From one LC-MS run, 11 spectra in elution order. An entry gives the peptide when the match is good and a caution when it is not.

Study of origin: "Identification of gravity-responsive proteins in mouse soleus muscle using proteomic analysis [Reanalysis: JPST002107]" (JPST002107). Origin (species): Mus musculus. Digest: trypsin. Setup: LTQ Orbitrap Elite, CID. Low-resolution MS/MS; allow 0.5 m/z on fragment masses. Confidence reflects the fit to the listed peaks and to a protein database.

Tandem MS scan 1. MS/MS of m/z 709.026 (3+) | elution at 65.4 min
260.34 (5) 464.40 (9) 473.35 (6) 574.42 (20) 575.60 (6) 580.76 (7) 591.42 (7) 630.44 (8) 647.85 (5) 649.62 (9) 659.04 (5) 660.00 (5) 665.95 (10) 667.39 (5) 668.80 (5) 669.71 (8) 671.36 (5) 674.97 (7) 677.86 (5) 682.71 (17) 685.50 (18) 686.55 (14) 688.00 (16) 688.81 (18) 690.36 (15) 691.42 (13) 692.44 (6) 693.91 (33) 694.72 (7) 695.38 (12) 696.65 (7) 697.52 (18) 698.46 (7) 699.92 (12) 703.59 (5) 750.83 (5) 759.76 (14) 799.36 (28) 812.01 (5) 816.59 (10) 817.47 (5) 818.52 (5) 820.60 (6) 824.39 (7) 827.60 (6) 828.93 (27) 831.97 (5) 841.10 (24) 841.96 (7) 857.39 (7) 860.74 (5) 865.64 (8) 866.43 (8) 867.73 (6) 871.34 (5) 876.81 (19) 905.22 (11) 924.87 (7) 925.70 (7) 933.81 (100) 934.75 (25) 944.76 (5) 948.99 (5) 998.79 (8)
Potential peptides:
1. MKNAYEESLDQLETLK(+57.02)R, probability 70%
Neutral mass: 2124.056 Da
Peak annotations:
m/z 260.34: b2
m/z 473.35: y3
m/z 574.42: y4
m/z 575.60: y4 13C
m/z 630.44: y10++
m/z 759.76: y12++
m/z 816.59: y6
m/z 817.47: y6 13C
m/z 841.10: y13++
m/z 866.43: b7
m/z 876.81: y14++
m/z 933.81: y15++

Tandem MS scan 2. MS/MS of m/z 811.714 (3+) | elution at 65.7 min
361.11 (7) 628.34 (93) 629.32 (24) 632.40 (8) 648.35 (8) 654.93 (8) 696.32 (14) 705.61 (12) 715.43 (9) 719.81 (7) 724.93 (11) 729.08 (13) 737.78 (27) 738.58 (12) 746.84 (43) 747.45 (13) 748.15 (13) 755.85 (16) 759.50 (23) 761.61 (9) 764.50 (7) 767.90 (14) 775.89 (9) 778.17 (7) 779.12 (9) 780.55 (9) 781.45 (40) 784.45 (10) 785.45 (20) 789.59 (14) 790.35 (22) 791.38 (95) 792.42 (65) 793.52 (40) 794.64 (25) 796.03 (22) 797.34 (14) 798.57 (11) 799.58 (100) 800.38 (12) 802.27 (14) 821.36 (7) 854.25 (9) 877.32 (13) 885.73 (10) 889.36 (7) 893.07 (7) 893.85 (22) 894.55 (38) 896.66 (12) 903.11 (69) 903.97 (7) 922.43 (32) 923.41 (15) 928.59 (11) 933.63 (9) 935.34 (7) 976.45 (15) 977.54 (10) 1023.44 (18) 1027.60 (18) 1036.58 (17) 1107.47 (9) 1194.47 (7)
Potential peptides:
1. (+43.01)-KDLYANNVM(+15.99)SGGTTMYPGIADR, probability 20%
2. K(+43.01)DLYANNVM(+15.99)SGGTTMYPGIADR, probability 10%
Neutral mass: 2432.120 Da
Peak annotations, assuming the first:
m/z 361.11: y3
m/z 628.34: y6
m/z 629.32: y6 13C
m/z 747.45: b14-H2O++
m/z 748.15: b6 or b14-NH3++
m/z 791.38: y7
m/z 894.55: b16-H2O++
m/z 903.11: b16++
m/z 922.43: y8
m/z 923.41: y8 13C
m/z 1023.44: y9
m/z 1107.47: y10-NH3

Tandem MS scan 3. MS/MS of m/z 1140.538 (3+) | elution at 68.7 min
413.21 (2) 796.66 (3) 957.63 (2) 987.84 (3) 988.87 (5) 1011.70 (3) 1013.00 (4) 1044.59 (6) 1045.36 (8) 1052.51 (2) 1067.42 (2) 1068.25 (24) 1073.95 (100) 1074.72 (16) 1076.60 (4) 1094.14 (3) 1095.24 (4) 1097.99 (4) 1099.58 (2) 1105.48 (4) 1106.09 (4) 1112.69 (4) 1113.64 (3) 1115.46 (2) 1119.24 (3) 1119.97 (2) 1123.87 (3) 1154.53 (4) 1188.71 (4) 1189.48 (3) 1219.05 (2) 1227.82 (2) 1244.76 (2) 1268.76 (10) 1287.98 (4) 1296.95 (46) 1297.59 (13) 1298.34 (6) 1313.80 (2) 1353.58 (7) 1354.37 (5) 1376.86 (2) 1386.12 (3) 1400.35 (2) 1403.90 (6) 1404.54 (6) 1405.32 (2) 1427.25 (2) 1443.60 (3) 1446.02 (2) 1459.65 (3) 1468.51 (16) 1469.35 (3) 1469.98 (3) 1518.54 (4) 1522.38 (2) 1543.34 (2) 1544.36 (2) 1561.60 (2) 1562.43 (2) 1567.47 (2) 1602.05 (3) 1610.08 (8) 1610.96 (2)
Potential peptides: not identified
Neutral mass: 3418.592 Da

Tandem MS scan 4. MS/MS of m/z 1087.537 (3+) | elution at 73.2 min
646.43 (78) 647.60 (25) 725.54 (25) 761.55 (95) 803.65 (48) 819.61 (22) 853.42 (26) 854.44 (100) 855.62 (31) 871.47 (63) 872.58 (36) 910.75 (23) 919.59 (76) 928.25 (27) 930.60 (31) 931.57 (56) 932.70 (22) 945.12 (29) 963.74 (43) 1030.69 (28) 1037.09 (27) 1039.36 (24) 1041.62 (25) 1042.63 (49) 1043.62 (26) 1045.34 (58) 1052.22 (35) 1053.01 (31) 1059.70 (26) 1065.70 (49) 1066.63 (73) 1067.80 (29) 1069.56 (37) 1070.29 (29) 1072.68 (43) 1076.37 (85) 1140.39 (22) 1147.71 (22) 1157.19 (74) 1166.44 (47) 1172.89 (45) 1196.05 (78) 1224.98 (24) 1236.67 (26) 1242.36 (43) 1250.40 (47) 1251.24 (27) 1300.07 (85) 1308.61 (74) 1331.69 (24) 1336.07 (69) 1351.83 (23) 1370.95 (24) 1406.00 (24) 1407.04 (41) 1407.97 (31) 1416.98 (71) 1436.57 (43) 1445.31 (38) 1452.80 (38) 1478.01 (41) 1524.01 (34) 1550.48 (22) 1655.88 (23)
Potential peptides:
1. QREEQAEPDGTEVADKAAYLQGLN(+0.98)SADLLK, probability 80%
2. QREEQAEPDGTEVADKAAYLQ(+0.98)GLNSADLLK, probability 5%
From protein: Myosin-2 (Myh2, G3UW82) | Neutral mass: 3259.589 Da
Peak annotations, assuming the first:
m/z 646.43: y6
m/z 647.60: y6 13C
m/z 761.55: y7
m/z 803.65: y15++
m/z 819.61: b15-H2O++
m/z 853.42: b7-H2O
m/z 871.47: b7
m/z 872.58: b7 13C
m/z 928.25: b17++
m/z 931.57: y9
m/z 932.70: y9 13C
m/z 963.74: b18++ or b27+++
m/z 1041.62: y10-H2O
m/z 1045.34: b19++ or y29+++
m/z 1059.70: y10
m/z 1172.89: y11
m/z 1196.05: y23++
m/z 1308.61: b24++
m/z 1351.83: b25++
m/z 1407.04: y13
m/z 1407.97: y13 13C
m/z 1478.01: y14
m/z 1655.88: b15

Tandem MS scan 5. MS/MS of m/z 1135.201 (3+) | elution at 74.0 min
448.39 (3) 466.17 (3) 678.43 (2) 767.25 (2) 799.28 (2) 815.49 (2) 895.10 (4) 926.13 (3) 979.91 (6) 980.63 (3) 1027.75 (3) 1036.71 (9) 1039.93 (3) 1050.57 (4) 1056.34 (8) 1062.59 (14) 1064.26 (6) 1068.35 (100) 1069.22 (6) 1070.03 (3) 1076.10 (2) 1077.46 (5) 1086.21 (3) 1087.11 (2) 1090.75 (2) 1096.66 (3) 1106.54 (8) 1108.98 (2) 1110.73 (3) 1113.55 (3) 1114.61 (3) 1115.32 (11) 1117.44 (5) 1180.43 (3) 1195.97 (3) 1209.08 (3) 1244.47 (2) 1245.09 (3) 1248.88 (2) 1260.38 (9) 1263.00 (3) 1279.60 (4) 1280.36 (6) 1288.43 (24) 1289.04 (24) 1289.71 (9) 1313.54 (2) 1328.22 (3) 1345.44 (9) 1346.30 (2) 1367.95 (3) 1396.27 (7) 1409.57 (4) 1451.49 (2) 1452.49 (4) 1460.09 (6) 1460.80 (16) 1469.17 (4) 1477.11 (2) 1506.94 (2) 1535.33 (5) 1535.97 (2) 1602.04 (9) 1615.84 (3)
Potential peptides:
1. SLPSVETLGC(+57.02)TSVIC(+57.02)SDKTGTLTTN(+0.98)QMSVC(+57.02)R, probability 55%
2. SLPSVETLGC(+57.02)TSVIC(+57.02)SDKTGTLTTNQ(+0.98)MSVC(+57.02)R, probability 20%
Neutral mass: 3402.581 Da
Peak annotations, assuming the first:
m/z 466.17: b5-H2O
m/z 980.63: y17++
m/z 1062.59: y29-H2O+++
m/z 1068.35: y29+++
m/z 1260.38: y22++
m/z 1289.04: y23++
m/z 1345.44: y24++
m/z 1396.27: y25++
m/z 1460.80: y26++
m/z 1535.33: b29++
m/z 1602.04: y29++

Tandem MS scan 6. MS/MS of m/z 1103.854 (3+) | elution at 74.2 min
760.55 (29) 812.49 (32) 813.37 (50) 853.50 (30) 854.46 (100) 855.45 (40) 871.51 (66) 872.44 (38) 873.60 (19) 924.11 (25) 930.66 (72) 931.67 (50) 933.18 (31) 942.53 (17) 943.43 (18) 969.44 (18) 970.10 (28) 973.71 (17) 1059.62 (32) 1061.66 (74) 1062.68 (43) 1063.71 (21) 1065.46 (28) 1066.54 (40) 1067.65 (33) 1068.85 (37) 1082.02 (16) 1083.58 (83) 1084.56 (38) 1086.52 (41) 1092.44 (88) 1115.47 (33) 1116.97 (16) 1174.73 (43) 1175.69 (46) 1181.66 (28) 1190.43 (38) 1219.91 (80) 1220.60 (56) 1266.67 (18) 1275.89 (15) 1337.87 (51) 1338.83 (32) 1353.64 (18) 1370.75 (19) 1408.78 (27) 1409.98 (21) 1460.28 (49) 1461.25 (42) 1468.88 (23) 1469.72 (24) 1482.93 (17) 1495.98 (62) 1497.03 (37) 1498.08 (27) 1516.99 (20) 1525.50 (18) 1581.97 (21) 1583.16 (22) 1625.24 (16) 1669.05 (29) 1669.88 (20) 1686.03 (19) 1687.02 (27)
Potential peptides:
1. Q(+0.98)REEQAEPDGTEEADKSAYLMGLNSADLLK, probability 45%
2. QREEQ(+0.98)AEPDGTEEADKSAYLMGLNSADLLK, probability 25%
3. QREEQAEPDGTEEADKSAYLMGLNSADLLK with an M+1 precursor, probability 5%
Neutral mass: 3308.540 Da
Peak annotations, assuming the first:
m/z 760.55: y7
m/z 812.49: y15++
m/z 854.46: b7-H2O
m/z 855.45: b7-H2O 13C
m/z 873.60: y8
m/z 930.66: y9
m/z 931.67: y9 13C
m/z 942.53: b17-H2O++
m/z 969.44: b8
m/z 970.10: y18++
m/z 1061.66: y10
m/z 1062.68: y10 13C
m/z 1066.54: b9-H2O
m/z 1067.65: b9-H2O 13C
m/z 1068.85: b19++
m/z 1174.73: y11
m/z 1181.66: b21-H2O++
m/z 1190.43: b21++
m/z 1219.91: y23++
m/z 1266.67: b23-H2O++
m/z 1275.89: b23++
m/z 1337.87: y12
m/z 1338.83: y12 13C
m/z 1353.64: b12-H2O
m/z 1408.78: y13
m/z 1409.98: y13 13C
m/z 1495.98: y14
m/z 1497.03: y14 13C
m/z 1516.99: b28-H2O++

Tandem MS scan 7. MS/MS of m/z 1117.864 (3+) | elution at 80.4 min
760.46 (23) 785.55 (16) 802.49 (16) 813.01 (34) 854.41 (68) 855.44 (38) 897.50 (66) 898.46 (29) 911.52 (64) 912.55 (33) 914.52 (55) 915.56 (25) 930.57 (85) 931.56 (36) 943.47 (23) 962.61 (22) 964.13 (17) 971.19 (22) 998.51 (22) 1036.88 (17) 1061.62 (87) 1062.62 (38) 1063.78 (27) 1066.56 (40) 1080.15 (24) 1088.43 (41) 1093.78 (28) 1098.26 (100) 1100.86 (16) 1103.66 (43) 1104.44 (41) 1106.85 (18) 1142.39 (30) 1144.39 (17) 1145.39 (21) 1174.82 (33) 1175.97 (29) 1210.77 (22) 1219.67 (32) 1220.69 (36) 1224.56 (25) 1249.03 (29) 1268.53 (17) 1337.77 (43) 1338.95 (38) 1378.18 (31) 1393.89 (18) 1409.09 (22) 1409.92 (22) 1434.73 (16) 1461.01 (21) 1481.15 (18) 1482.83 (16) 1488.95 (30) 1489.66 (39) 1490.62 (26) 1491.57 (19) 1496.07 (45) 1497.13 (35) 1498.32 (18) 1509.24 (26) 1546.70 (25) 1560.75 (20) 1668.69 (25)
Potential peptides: no confident match
Neutral mass: 3350.570 Da

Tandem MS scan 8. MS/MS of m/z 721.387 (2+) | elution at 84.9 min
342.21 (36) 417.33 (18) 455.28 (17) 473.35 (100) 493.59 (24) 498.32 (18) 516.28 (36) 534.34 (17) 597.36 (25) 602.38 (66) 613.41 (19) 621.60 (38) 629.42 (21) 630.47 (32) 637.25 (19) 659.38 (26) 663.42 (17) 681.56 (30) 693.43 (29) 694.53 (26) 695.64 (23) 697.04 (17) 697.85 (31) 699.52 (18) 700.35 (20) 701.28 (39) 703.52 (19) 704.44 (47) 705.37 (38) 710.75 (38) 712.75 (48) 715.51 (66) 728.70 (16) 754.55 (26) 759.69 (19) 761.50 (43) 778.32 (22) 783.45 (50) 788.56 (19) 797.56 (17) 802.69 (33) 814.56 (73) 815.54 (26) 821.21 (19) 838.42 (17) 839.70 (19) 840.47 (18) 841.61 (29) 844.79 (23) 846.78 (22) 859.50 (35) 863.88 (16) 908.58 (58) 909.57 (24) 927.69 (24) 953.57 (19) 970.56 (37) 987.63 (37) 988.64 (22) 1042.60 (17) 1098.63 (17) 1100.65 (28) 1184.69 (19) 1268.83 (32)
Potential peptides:
1. NNLLQAELEELR, probability 90%
Molecular formula: C61H104N18O22 | Explained intensity: 18% | Neutral mass: 1440.759 Da
Peak annotations:
m/z 342.21: b3
m/z 417.33: y3
m/z 455.28: b4
m/z 659.38: y5
m/z 712.75: precursor-H2O++
m/z 783.45: b7
m/z 788.56: y6
m/z 859.50: y7
m/z 987.63: y8
m/z 988.64: y8 13C
m/z 1100.65: y9

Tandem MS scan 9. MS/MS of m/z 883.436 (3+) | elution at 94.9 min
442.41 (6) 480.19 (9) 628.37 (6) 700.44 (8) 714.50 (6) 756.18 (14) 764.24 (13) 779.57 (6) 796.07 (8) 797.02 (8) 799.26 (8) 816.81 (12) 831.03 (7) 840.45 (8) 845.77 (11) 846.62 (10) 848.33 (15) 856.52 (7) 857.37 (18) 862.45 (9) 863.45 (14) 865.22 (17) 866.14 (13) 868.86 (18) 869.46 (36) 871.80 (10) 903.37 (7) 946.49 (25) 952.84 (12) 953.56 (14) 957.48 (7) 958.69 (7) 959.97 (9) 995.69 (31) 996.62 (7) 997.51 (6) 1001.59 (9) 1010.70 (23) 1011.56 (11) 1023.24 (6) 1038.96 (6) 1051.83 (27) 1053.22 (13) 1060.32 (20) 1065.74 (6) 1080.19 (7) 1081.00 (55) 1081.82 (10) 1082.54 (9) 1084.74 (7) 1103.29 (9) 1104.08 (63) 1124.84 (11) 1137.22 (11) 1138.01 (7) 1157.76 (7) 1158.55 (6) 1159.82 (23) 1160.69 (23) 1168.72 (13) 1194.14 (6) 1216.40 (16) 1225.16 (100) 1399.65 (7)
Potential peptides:
1. AKELWDTLYQLETDK(+58.01)FEFGEK, probability 35%
Neutral mass: 2647.286 Da
Peak annotations:
m/z 442.41: b4
m/z 480.19: y4
m/z 628.37: b5
m/z 756.18: y6 or y12-H2O++
m/z 953.56: y15++
m/z 957.48: b8
m/z 1104.08: y17++
m/z 1160.69: y18++
m/z 1225.16: y19++

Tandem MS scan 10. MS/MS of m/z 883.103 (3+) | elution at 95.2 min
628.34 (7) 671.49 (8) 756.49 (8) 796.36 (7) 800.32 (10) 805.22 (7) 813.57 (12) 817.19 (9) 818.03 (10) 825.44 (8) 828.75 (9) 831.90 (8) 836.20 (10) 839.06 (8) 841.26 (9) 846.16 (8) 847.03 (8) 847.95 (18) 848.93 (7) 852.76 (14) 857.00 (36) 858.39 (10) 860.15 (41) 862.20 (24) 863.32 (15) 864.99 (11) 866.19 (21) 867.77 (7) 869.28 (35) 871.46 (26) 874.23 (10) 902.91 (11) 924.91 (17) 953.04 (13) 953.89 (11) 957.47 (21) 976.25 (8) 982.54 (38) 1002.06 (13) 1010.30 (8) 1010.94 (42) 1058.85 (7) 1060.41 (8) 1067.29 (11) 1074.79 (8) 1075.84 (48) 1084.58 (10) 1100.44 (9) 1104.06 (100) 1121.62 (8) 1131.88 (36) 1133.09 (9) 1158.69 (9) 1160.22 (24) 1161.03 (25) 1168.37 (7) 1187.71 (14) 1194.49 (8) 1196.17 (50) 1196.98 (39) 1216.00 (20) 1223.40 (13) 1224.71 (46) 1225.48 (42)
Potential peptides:
1. AKELWDTLYQLETDK(+57.02)FEFGEK, probability 10%
2. AKELWDTLYQLE(+57.02)TDKFEFGEK, probability 10%
3. (+57.02)-AKELWDTLYQLETDKFEFGEK, probability 5%
Neutral mass: 2646.287 Da
Peak annotations, assuming the first:
m/z 628.34: b5
m/z 756.49: y6
m/z 796.36: b13++
m/z 846.16: y13++
m/z 902.91: y14++
m/z 953.04: y15++
m/z 957.47: b8
m/z 1084.58: b17++
m/z 1160.22: y18++
m/z 1224.71: y19++

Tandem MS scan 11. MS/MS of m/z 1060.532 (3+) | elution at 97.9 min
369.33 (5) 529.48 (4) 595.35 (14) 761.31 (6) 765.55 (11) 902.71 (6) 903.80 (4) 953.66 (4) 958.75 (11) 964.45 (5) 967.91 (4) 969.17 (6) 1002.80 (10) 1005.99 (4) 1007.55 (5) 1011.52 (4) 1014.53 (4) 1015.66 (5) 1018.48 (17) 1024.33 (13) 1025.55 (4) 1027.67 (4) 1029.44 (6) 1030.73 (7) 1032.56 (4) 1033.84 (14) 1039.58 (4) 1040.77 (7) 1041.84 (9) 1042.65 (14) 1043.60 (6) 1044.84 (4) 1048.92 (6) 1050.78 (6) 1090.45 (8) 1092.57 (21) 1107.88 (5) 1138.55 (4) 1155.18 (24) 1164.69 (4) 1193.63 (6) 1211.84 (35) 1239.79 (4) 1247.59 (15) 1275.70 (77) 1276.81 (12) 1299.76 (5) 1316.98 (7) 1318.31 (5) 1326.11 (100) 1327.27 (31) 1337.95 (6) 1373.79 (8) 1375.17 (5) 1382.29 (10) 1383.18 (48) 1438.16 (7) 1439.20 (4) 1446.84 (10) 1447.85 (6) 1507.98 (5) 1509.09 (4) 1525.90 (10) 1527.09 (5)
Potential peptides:
1. SSIQITGALEDQMN(+0.98)QLKQYEHNIINYK, probability 25%
2. SSIQITGALEDQMNQLKQYEHNIIN(+0.98)YK, probability 20%
3. SSIQITGALEDQMNQLKQYEHN(+0.98)IINYK, probability 20%
4. SSIQITGALEDQMNQLKQ(+0.98)YEHNIINYK, probability 10%
Neutral mass: 3178.574 Da
Peak annotations, assuming the first:
m/z 529.48: b5
m/z 969.17: y15++
m/z 1002.80: y25+++
m/z 1024.33: y16-H2O++ or y16-NH3++
m/z 1030.73: y8
m/z 1090.45: y17++
m/z 1155.18: y18++
m/z 1193.63: y9
m/z 1211.84: y19++
m/z 1247.59: y20++
m/z 1275.70: y21++
m/z 1326.11: y22++
m/z 1383.18: y23++
m/z 1446.84: y24++